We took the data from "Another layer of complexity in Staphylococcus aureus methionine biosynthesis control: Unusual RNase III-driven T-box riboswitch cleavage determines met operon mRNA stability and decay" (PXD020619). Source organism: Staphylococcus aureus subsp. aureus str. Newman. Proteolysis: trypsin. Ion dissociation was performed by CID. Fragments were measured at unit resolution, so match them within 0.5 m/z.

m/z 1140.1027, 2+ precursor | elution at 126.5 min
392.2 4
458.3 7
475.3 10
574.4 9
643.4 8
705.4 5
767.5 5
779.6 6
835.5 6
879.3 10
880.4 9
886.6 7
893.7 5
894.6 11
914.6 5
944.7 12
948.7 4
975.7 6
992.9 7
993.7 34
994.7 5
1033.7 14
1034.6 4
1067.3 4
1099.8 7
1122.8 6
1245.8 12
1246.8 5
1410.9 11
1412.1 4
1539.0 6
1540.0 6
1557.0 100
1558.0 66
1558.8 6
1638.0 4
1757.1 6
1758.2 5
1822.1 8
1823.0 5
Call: YEVMSIPTLIVFKDGQPVDK
Confidence: 0.99
Calculated mass: 2278.1919 Da
Intensity explained: 65%
Cleavages seen: 10 of 19
Residues whose order the peaks leave open: Y1-V3, P7-L9, I10-V11, K13-D14, G15-Q16, P17-D19
What each peak is: 392.2 is b3; 458.3 is y4; 643.4 is y6; 705.4 is b6-H2O; 835.5 is y15^2; 879.3 is y16^2; 886.6 is y8; 893.7 is a8; 944.7 is y17^2; 1033.7 is y9; 1034.6 is b9; 1067.3 is b19^2; 1245.8 is y11; 1539.0 is y14-H2O; 1557.0 is y14; 1558.0 is y14 isotope; 1757.1 is y16; 1758.2 is y16 isotope; 1822.1 is b16; 1823.0 is b16 isotope